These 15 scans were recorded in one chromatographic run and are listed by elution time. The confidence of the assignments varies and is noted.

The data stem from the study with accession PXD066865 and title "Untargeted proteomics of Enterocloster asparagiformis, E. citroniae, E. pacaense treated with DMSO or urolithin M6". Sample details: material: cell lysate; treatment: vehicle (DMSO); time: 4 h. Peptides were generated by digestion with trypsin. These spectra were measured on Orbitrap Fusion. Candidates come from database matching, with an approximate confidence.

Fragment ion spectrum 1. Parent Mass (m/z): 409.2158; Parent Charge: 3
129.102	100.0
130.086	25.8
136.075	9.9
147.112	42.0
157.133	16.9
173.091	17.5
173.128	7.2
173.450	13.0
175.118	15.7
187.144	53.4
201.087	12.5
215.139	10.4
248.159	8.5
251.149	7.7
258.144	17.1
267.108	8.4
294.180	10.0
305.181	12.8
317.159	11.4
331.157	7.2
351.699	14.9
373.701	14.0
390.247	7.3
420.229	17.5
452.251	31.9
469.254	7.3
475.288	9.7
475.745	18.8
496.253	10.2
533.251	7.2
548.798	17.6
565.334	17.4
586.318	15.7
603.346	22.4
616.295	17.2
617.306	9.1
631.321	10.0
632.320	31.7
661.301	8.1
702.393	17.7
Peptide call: AK[Carboxymethyl]EHHIFGTK, probability 65% / another sequence or form, probability 35%
Matched peaks:
129.102	100.0 y1-H2O
130.086	25.8 y1-NH3
136.075	9.9 unknown
147.112	42.0 y1
157.133	16.9 unknown
173.091	17.5 unknown
173.128	7.2 unknown
173.450	13.0 unknown
175.118	15.7 unknown
187.144	53.4 unknown
201.087	12.5 unknown
215.139	10.4 unknown
248.159	8.5 y2
251.149	7.7 unknown
258.144	17.1 b2
267.108	8.4 unknown
294.180	10.0 unknown
305.181	12.8 y3
317.159	11.4 unknown
331.157	7.2 b5^2+
351.699	14.9 y6^2+
373.701	14.0 unknown
390.247	7.3 unknown
420.229	17.5 y7^2+
452.251	31.9 y4
469.254	7.3 unknown
475.288	9.7 unknown
475.745	18.8 y8-H2O^2+
496.253	10.2 unknown
533.251	7.2 unknown
548.798	17.6 unknown
565.334	17.4 y5
586.318	15.7 unknown
603.346	22.4 unknown
616.295	17.2 unknown
617.306	9.1 unknown
631.321	10.0 unknown
632.320	31.7 unknown
661.301	8.1 b5
702.393	17.7 y6

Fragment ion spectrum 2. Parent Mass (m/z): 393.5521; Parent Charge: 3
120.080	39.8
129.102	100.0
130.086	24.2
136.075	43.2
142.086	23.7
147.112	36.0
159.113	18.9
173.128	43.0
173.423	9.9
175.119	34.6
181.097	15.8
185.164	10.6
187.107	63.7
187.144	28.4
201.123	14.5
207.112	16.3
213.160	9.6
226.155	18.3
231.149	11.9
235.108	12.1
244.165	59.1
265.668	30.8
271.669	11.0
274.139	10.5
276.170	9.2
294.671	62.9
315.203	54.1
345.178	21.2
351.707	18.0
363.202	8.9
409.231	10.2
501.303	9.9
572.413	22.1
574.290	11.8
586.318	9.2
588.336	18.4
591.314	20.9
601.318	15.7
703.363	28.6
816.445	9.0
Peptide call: KFSLDSK[Carboxymethyl]APK, probability 75% / another sequence or form, probability 25%
Matched peaks:
120.080	39.8 imm F
129.102	100.0 y1-H2O
130.086	24.2 y1-NH3
136.075	43.2 unknown
142.086	23.7 unknown
147.112	36.0 y1
159.113	18.9 unknown
173.128	43.0 unknown
173.423	9.9 unknown
175.119	34.6 unknown
181.097	15.8 unknown
185.164	10.6 unknown
187.107	63.7 unknown
187.144	28.4 unknown
201.123	14.5 unknown
207.112	16.3 unknown
213.160	9.6 unknown
226.155	18.3 y2-H2O
231.149	11.9 unknown
235.108	12.1 unknown
244.165	59.1 y2
265.668	30.8 unknown
271.669	11.0 unknown
274.139	10.5 unknown
276.170	9.2 b2
294.671	62.9 y5^2+
315.203	54.1 y3
345.178	21.2 internal-SK[Carboxymethyl]A
351.707	18.0 unknown
363.202	8.9 b3
409.231	10.2 unknown
501.303	9.9 y4
572.413	22.1 unknown
574.290	11.8 b5-NH3
586.318	9.2 unknown
588.336	18.4 y5
591.314	20.9 b5
601.318	15.7 unknown
703.363	28.6 y6
816.445	9.0 y7

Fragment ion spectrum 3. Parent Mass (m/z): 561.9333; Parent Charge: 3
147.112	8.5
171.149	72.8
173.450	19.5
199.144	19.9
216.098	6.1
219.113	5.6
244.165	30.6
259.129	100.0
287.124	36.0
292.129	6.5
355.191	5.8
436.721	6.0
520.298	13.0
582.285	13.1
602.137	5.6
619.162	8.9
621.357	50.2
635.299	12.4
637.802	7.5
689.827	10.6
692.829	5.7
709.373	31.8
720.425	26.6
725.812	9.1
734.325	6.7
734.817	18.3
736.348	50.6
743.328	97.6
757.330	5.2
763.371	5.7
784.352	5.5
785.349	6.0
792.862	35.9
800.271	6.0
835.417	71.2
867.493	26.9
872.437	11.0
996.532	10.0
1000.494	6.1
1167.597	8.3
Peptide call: GTFSQYQYPHTQAR, probability 90%
Modified residues: none | Calculated monoisotopic mass: 1682.7801 Da | Backbone bonds with an ion: 6 of 13 | Peptide ends: one end was not made by the enzyme
Matched peaks:
147.112	8.5 unknown
171.149	72.8 unknown
173.450	19.5 unknown
199.144	19.9 unknown
216.098	6.1 unknown
219.113	5.6 unknown
244.165	30.6 unknown
259.129	100.0 unknown
287.124	36.0 unknown
292.129	6.5 unknown
355.191	5.8 y6^2+
436.721	6.0 y7^2+
520.298	13.0 unknown
582.285	13.1 y9^2+
602.137	5.6 unknown
619.162	8.9 unknown
621.357	50.2 unknown
635.299	12.4 unknown
637.802	7.5 y10-NH3^2+
689.827	10.6 y11^2+
692.829	5.7 unknown
709.373	31.8 y6
720.425	26.6 unknown
725.812	9.1 unknown
734.325	6.7 unknown
734.817	18.3 unknown
736.348	50.6 unknown
743.328	97.6 unknown
757.330	5.2 unknown
763.371	5.7 y12^2+
784.352	5.5 unknown
785.349	6.0 unknown
792.862	35.9 unknown
800.271	6.0 unknown
835.417	71.2 unknown
867.493	26.9 unknown
872.437	11.0 y7
996.532	10.0 unknown
1000.494	6.1 y8
1167.597	8.3 unknown

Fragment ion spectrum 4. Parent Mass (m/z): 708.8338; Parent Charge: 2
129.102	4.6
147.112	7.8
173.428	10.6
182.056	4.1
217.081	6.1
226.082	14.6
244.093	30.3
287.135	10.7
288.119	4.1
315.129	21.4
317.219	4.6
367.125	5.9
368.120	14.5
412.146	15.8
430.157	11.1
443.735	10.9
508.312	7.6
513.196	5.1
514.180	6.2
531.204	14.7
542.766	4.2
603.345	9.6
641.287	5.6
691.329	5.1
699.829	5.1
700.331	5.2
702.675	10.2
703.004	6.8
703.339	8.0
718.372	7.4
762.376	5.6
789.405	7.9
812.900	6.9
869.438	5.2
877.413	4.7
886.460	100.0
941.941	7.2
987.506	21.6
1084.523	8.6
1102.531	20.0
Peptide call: [Formyl]-TNADTPADTANAVK, probability 85% / T[Formyl]NADTPADTANAVK, probability 5%
Positional isomers that this scan does not fully resolve.
Modified residues: formylation on the N-terminus | Calculated monoisotopic mass: 1415.6529 Da | Backbone bonds with an ion: 9 of 13
Matched peaks (first sequence):
129.102	4.6 y1-H2O
147.112	7.8 y1
173.428	10.6 unknown
182.056	4.1 unknown
217.081	6.1 internal-DT
226.082	14.6 b2-H2O
244.093	30.3 b2
287.135	10.7 a3
288.119	4.1 internal-ADT
315.129	21.4 b3
317.219	4.6 y3
367.125	5.9 unknown
368.120	14.5 unknown
412.146	15.8 b4-H2O
430.157	11.1 b4
443.735	10.9 y9^2+
508.312	7.6 unknown
513.196	5.1 b5-H2O
514.180	6.2 b5-NH3
531.204	14.7 b5
542.766	4.2 y11-H2O^2+
603.345	9.6 y6
641.287	5.6 unknown
691.329	5.1 unknown
699.829	5.1 precursor-H2O^2+
700.331	5.2 precursor-H2O^2+ isotope
702.675	10.2 unknown
703.004	6.8 unknown
703.339	8.0 unknown
718.372	7.4 y7
762.376	5.6 unknown
789.405	7.9 y8
812.900	6.9 unknown
869.438	5.2 y9-NH3
877.413	4.7 unknown
886.460	100.0 y9
941.941	7.2 unknown
987.506	21.6 y10
1084.523	8.6 y11-H2O
1102.531	20.0 y11

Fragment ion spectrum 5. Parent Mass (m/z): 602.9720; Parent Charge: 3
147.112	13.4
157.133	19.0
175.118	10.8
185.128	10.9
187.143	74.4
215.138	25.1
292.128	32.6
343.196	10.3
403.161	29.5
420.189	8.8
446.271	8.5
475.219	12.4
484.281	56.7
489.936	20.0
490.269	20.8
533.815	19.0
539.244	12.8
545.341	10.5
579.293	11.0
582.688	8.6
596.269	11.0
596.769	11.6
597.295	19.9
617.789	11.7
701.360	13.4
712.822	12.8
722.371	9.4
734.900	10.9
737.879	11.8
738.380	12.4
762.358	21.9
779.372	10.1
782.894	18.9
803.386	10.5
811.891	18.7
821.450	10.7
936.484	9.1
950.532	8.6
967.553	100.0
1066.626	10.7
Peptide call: ALVVLADNDQNAVLSAR + a calcium ion in place of two protons (+37.947 Da) (site open), probability 40% / another sequence or form, probability 60%
Matched peaks:
147.112	13.4 unknown
157.133	19.0 a2
175.118	10.8 y1
185.128	10.9 b2
187.143	74.4 unknown
215.138	25.1 unknown
292.128	32.6 unknown
343.196	10.3 unknown
403.161	29.5 unknown
420.189	8.8 unknown
446.271	8.5 y4
475.219	12.4 unknown
484.281	56.7 unknown
489.936	20.0 unknown
490.269	20.8 unknown
533.815	19.0 unknown
539.244	12.8 unknown
545.341	10.5 y5
579.293	11.0 y16^3+
582.688	8.6 unknown
596.269	11.0 unknown
596.769	11.6 unknown
597.295	19.9 precursor-NH3^3+
617.789	11.7 unknown
701.360	13.4 unknown
712.822	12.8 y13^2+
722.371	9.4 unknown
734.900	10.9 unknown
737.879	11.8 unknown
738.380	12.4 unknown
762.358	21.9 y14^2+
779.372	10.1 unknown
782.894	18.9 unknown
803.386	10.5 y15-NH3^2+
811.891	18.7 y15^2+
821.450	10.7 unknown
936.484	9.1 unknown
950.532	8.6 unknown
967.553	100.0 unknown
1066.626	10.7 unknown

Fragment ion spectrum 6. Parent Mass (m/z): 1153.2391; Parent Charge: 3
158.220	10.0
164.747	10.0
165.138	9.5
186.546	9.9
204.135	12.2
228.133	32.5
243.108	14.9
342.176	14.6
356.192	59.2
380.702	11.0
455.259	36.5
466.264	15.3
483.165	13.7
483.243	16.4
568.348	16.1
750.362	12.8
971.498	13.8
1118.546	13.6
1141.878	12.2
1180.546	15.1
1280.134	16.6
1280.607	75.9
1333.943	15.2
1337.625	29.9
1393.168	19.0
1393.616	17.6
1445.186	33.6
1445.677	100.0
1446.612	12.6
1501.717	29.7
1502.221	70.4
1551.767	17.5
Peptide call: INQVLSQNPSEEELDRPAQEGDVVN[Deamidated]IDYVGK via the M+1 peak, probability 65% / INQVLSQNPSEEELDRPAQ[Deamidated]EGDVVNIDYVGK via the M+1 peak, probability 20% / another sequence or form, probability 15%
Matched peaks (first sequence):
158.220	10.0 unknown
164.747	10.0 unknown
165.138	9.5 unknown
186.546	9.9 unknown
204.135	12.2 y2
228.133	32.5 b2
243.108	14.9 internal-NQ
342.176	14.6 internal-NQV
356.192	59.2 b3
380.702	11.0 unknown
455.259	36.5 b4
466.264	15.3 y4
483.165	13.7 unknown
483.243	16.4 unknown
568.348	16.1 b5
750.362	12.8 unknown
971.498	13.8 unknown
1118.546	13.6 unknown
1141.878	12.2 unknown
1180.546	15.1 unknown
1280.134	16.6 unknown
1280.607	75.9 y23^2+
1333.943	15.2 unknown
1337.625	29.9 y24^2+
1393.168	19.0 y25-NH3^2+
1393.616	17.6 unknown
1445.186	33.6 y26^2+
1445.677	100.0 y26^2+ isotope
1446.612	12.6 unknown
1501.717	29.7 y27^2+
1502.221	70.4 y27^2+ isotope
1551.767	17.5 unknown

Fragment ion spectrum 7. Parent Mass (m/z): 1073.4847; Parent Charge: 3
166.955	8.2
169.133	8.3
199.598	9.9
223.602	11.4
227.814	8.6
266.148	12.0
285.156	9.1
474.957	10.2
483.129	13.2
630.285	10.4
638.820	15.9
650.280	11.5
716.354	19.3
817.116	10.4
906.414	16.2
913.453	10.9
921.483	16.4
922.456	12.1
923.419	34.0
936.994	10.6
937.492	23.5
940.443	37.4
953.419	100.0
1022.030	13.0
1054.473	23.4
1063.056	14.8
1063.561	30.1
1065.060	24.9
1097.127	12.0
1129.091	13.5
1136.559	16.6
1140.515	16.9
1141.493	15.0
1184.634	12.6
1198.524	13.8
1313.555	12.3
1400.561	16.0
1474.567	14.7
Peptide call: VNAQEGNNLPVSAFVDYSDGSTPSGSS[Formyl]AYEK, probability 15% / VNAQEGNNLPVSAFVDYSDGSTPSGS[Formyl]SAYEK, probability 10% / VNAQEGNNLPVSAFVDYSDGSTPS[Formyl]GSSAYEK, probability 10% / another sequence or form, probability 65%
Positional isomers that this scan does not fully resolve.
Matched peaks (first sequence):
166.955	8.2 unknown
169.133	8.3 unknown
199.598	9.9 unknown
223.602	11.4 unknown
227.814	8.6 unknown
266.148	12.0 unknown
285.156	9.1 b3
474.957	10.2 unknown
483.129	13.2 unknown
630.285	10.4 unknown
638.820	15.9 unknown
650.280	11.5 unknown
716.354	19.3 unknown
817.116	10.4 unknown
906.414	16.2 unknown
913.453	10.9 unknown
921.483	16.4 unknown
922.456	12.1 unknown
923.419	34.0 b9-NH3
936.994	10.6 unknown
937.492	23.5 unknown
940.443	37.4 b9
953.419	100.0 y9
1022.030	13.0 unknown
1054.473	23.4 y10
1063.056	14.8 unknown
1063.561	30.1 unknown
1065.060	24.9 unknown
1097.127	12.0 unknown
1129.091	13.5 unknown
1136.559	16.6 b11
1140.515	16.9 unknown
1141.493	15.0 y11
1184.634	12.6 unknown
1198.524	13.8 y12
1313.555	12.3 y13
1400.561	16.0 y14
1474.567	14.7 unknown

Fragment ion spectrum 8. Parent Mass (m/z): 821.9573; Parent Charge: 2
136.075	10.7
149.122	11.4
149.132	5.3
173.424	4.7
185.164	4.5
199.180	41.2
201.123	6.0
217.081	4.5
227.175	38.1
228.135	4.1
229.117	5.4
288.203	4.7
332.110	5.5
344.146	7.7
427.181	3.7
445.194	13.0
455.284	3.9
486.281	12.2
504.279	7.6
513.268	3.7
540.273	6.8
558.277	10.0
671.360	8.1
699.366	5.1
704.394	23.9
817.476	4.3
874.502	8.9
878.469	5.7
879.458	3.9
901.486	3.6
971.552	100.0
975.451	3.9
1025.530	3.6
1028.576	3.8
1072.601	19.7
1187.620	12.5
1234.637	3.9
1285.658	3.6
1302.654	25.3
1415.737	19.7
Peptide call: LIIDDTPGISISELR via the M+1 peak, probability 99%
Modified residues: none | Calculated monoisotopic mass: 1640.8985 Da | Backbone bonds with an ion: 10 of 14
Matched peaks:
136.075	10.7 unknown
149.122	11.4 unknown
149.132	5.3 unknown
173.424	4.7 unknown
185.164	4.5 unknown
199.180	41.2 a2
201.123	6.0 internal-IS
217.081	4.5 internal-DT
227.175	38.1 b2
228.135	4.1 unknown
229.117	5.4 internal-ID
288.203	4.7 y2
332.110	5.5 internal-DDT
344.146	7.7 internal-IDD
427.181	3.7 unknown
445.194	13.0 internal-IDDT
455.284	3.9 b4
486.281	12.2 y9^2+
504.279	7.6 y4
513.268	3.7 unknown
540.273	6.8 unknown
558.277	10.0 unknown
671.360	8.1 b6
699.366	5.1 y13-H2O^2+
704.394	23.9 y6
817.476	4.3 y7
874.502	8.9 y8
878.469	5.7 unknown
879.458	3.9 unknown
901.486	3.6 unknown
971.552	100.0 y9
975.451	3.9 unknown
1025.530	3.6 unknown
1028.576	3.8 unknown
1072.601	19.7 y10
1187.620	12.5 y11
1234.637	3.9 unknown
1285.658	3.6 unknown
1302.654	25.3 y12
1415.737	19.7 y13

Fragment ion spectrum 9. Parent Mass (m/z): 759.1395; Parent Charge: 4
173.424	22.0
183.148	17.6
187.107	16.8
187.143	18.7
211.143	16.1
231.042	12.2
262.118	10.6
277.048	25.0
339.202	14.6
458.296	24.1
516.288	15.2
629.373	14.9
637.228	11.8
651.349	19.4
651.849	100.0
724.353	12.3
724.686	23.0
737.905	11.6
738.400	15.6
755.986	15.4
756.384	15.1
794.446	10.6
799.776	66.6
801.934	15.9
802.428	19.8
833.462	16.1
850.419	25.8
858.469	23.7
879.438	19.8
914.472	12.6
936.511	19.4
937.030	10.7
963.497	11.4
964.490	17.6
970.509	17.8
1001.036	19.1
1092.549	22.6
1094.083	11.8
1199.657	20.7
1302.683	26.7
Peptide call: C[+58.0055]DFNVPLK[+58.0055]EGVIQNYNRIDGAIPTIK, probability 40% / another sequence or form, probability 60%
Matched peaks:
173.424	22.0 unknown
183.148	17.6 unknown
187.107	16.8 unknown
187.143	18.7 unknown
211.143	16.1 unknown
231.042	12.2 unknown
262.118	10.6 unknown
277.048	25.0 b2
339.202	14.6 internal-GAIP
458.296	24.1 y4
516.288	15.2 unknown
629.373	14.9 unknown
637.228	11.8 b5
651.349	19.4 unknown
651.849	100.0 unknown
724.353	12.3 unknown
724.686	23.0 unknown
737.905	11.6 y13^2+
738.400	15.6 unknown
755.986	15.4 unknown
756.384	15.1 unknown
794.446	10.6 unknown
799.776	66.6 y21^3+
801.934	15.9 y14^2+
802.428	19.8 y14^2+ isotope
833.462	16.1 unknown
850.419	25.8 unknown
858.469	23.7 y15^2+
879.438	19.8 unknown
914.472	12.6 unknown
936.511	19.4 y17^2+
937.030	10.7 unknown
963.497	11.4 unknown
964.490	17.6 unknown
970.509	17.8 unknown
1001.036	19.1 y18^2+
1092.549	22.6 unknown
1094.083	11.8 y19^2+
1199.657	20.7 unknown
1302.683	26.7 unknown

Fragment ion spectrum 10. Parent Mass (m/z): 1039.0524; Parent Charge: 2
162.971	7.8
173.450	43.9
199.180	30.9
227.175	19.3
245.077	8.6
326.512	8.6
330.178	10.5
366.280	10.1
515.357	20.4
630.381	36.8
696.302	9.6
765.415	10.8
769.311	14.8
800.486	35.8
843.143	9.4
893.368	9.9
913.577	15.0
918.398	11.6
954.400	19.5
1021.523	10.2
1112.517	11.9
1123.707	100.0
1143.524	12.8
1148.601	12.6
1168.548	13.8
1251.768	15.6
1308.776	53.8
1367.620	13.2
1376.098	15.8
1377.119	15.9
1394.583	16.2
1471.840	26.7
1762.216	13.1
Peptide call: AFDGSQYGGAPLLGLN[Deamidated]GLVVK, probability 90%
Modified residues: deamidation on N16 | Calculated monoisotopic mass: 2076.0892 Da | Backbone bonds with an ion: 8 of 20
Matched peaks:
162.971	7.8 unknown
173.450	43.9 unknown
199.180	30.9 internal-LL-CO
227.175	19.3 internal-LL
245.077	8.6 unknown
326.512	8.6 unknown
330.178	10.5 unknown
366.280	10.1 unknown
515.357	20.4 y5
630.381	36.8 y6
696.302	9.6 unknown
765.415	10.8 unknown
769.311	14.8 b7
800.486	35.8 y8
843.143	9.4 unknown
893.368	9.9 unknown
913.577	15.0 y9
918.398	11.6 unknown
954.400	19.5 b10
1021.523	10.2 unknown
1112.517	11.9 unknown
1123.707	100.0 y11
1143.524	12.8 unknown
1148.601	12.6 unknown
1168.548	13.8 unknown
1251.768	15.6 y13
1308.776	53.8 y14
1367.620	13.2 unknown
1376.098	15.8 unknown
1377.119	15.9 unknown
1394.583	16.2 unknown
1471.840	26.7 y15
1762.216	13.1 unknown

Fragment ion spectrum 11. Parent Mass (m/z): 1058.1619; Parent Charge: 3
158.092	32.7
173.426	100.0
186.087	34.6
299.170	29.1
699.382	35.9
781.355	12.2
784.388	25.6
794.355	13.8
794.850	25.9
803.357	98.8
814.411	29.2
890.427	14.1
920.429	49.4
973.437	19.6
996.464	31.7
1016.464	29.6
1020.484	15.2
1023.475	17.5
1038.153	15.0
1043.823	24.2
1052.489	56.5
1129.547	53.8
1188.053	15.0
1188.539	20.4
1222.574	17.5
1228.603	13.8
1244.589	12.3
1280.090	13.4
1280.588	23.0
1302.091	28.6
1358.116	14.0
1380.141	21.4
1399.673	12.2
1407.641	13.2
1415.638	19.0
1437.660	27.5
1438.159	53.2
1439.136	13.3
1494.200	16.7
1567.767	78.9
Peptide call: NALDGVDINTGIATPDPAGNVLSDDVYVYR + a calcium ion in place of two protons (+37.947 Da) (site open), probability 40% / another sequence or form, probability 60%
Matched peaks:
158.092	32.7 a2
173.426	100.0 unknown
186.087	34.6 b2
299.170	29.1 b3
699.382	35.9 y5
781.355	12.2 unknown
784.388	25.6 y14^2+
794.355	13.8 unknown
794.850	25.9 unknown
803.357	98.8 unknown
814.411	29.2 y6
890.427	14.1 unknown
920.429	49.4 unknown
973.437	19.6 unknown
996.464	31.7 b10-NH3
1016.464	29.6 y8
1020.484	15.2 unknown
1023.475	17.5 unknown
1038.153	15.0 unknown
1043.823	24.2 unknown
1052.489	56.5 precursor-NH3^3+
1129.547	53.8 y9
1188.053	15.0 y22^2+
1188.539	20.4 unknown
1222.574	17.5 unknown
1228.603	13.8 y10
1244.589	12.3 y23^2+
1280.090	13.4 unknown
1280.588	23.0 unknown
1302.091	28.6 y24^2+
1358.116	14.0 unknown
1380.141	21.4 y26^2+
1399.673	12.2 y12
1407.641	13.2 unknown
1415.638	19.0 unknown
1437.660	27.5 y27^2+
1438.159	53.2 y27^2+ isotope
1439.136	13.3 unknown
1494.200	16.7 y28^2+
1567.767	78.9 y14

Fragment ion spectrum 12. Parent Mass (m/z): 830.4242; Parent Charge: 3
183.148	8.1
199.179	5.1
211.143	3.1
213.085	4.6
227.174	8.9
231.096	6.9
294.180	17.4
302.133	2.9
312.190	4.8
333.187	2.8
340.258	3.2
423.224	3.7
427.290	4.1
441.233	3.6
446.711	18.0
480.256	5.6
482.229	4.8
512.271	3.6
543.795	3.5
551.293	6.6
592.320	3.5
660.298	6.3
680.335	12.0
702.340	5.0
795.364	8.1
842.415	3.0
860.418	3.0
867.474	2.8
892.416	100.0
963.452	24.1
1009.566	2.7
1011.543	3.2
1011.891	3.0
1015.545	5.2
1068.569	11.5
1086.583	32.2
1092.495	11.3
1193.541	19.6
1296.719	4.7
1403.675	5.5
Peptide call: ILLSPFN[Deamidated]GTAAPITEAPDEAFASR, probability 90%
Modified residues: deamidation on N7 | Calculated monoisotopic mass: 2488.2486 Da | Backbone bonds with an ion: 14 of 23
Matched peaks:
183.148	8.1 internal-PI-CO
199.179	5.1 a2
211.143	3.1 internal-PI
213.085	4.6 internal-PD
227.174	8.9 b2
231.096	6.9 internal-TE
294.180	17.4 internal-PIT-H2O
302.133	2.9 internal-TEA
312.190	4.8 internal-PIT
333.187	2.8 y3
340.258	3.2 b3
423.224	3.7 unknown
427.290	4.1 b4
441.233	3.6 internal-PITE
446.711	18.0 y8^2+
480.256	5.6 y4
482.229	4.8 y9^2+
512.271	3.6 internal-PITEA
543.795	3.5 unknown
551.293	6.6 y5
592.320	3.5 unknown
660.298	6.3 unknown
680.335	12.0 y6
702.340	5.0 y13^2+
795.364	8.1 y7
842.415	3.0 unknown
860.418	3.0 unknown
867.474	2.8 unknown
892.416	100.0 y8
963.452	24.1 y9
1009.566	2.7 unknown
1011.543	3.2 unknown
1011.891	3.0 unknown
1015.545	5.2 b10
1068.569	11.5 b11-H2O
1086.583	32.2 b11
1092.495	11.3 y10
1193.541	19.6 y11
1296.719	4.7 b13
1403.675	5.5 y13

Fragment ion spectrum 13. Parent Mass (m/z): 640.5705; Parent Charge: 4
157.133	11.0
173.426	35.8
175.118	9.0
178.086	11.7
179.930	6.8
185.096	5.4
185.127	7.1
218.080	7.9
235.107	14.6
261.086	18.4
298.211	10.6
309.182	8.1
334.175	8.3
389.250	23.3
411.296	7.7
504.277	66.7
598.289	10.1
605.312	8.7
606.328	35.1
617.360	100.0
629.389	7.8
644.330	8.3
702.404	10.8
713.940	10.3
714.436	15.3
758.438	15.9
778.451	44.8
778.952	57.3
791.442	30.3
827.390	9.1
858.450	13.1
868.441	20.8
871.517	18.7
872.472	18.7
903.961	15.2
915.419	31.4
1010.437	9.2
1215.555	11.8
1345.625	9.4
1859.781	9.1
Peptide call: FK[Carboxymethyl]YTPEGELDKAYDNILDTLR, probability 40% / another sequence or form, probability 60%
Matched peaks:
157.133	11.0 unknown
173.426	35.8 unknown
175.118	9.0 y1
178.086	11.7 unknown
179.930	6.8 unknown
185.096	5.4 unknown
185.127	7.1 unknown
218.080	7.9 unknown
235.107	14.6 unknown
261.086	18.4 unknown
298.211	10.6 unknown
309.182	8.1 y5^2+
334.175	8.3 b2
389.250	23.3 y3
411.296	7.7 unknown
504.277	66.7 y4
598.289	10.1 b4
605.312	8.7 unknown
606.328	35.1 unknown
617.360	100.0 y5
629.389	7.8 unknown
644.330	8.3 unknown
702.404	10.8 unknown
713.940	10.3 unknown
714.436	15.3 unknown
758.438	15.9 unknown
778.451	44.8 unknown
778.952	57.3 unknown
791.442	30.3 unknown
827.390	9.1 unknown
858.450	13.1 unknown
868.441	20.8 y15^2+
871.517	18.7 unknown
872.472	18.7 unknown
903.961	15.2 unknown
915.419	31.4 b15^2+
1010.437	9.2 b8
1215.555	11.8 unknown
1345.625	9.4 unknown
1859.781	9.1 unknown

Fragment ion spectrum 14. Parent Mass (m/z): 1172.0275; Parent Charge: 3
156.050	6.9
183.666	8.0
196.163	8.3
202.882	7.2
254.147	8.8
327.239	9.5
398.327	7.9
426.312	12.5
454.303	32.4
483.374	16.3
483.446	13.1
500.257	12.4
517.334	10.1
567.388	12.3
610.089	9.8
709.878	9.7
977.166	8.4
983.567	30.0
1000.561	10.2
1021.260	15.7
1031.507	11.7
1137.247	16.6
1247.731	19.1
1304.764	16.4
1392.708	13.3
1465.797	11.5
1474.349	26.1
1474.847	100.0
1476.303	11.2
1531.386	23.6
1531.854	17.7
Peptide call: AIGLVIPELN[Deamidated]GKLIGSAQRVPVPTGSTTILTAVVK, probability 55% / another sequence or form, probability 45%
Matched peaks:
156.050	6.9 unknown
183.666	8.0 unknown
196.163	8.3 unknown
202.882	7.2 unknown
254.147	8.8 unknown
327.239	9.5 y3-H2O
398.327	7.9 unknown
426.312	12.5 a5
454.303	32.4 b5
483.374	16.3 unknown
483.446	13.1 unknown
500.257	12.4 unknown
517.334	10.1 y5
567.388	12.3 b6
610.089	9.8 unknown
709.878	9.7 unknown
977.166	8.4 unknown
983.567	30.0 unknown
1000.561	10.2 unknown
1021.260	15.7 unknown
1031.507	11.7 unknown
1137.247	16.6 unknown
1247.731	19.1 unknown
1304.764	16.4 y26^2+
1392.708	13.3 unknown
1465.797	11.5 unknown
1474.349	26.1 y29^2+
1474.847	100.0 unknown
1476.303	11.2 unknown
1531.386	23.6 unknown
1531.854	17.7 unknown

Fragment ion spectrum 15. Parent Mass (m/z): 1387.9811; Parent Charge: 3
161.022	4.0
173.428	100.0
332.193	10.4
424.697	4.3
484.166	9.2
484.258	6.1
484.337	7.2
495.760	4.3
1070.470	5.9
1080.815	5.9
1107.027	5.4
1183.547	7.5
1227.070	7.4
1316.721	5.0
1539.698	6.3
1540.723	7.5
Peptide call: ISEEAGKPSADVWFGGTTDPYNEAVADGLLM[Oxidation]EYDAINAK via the M+1 peak, probability 60% / another sequence or form, probability 40%
Matched peaks:
161.022	4.0 unknown
173.428	100.0 unknown
332.193	10.4 y3
424.697	4.3 unknown
484.166	9.2 unknown
484.258	6.1 unknown
484.337	7.2 unknown
495.760	4.3 unknown
1070.470	5.9 y9
1080.815	5.9 unknown
1107.027	5.4 y20^2+
1183.547	7.5 y10
1227.070	7.4 unknown
1316.721	5.0 unknown
1539.698	6.3 unknown
1540.723	7.5 unknown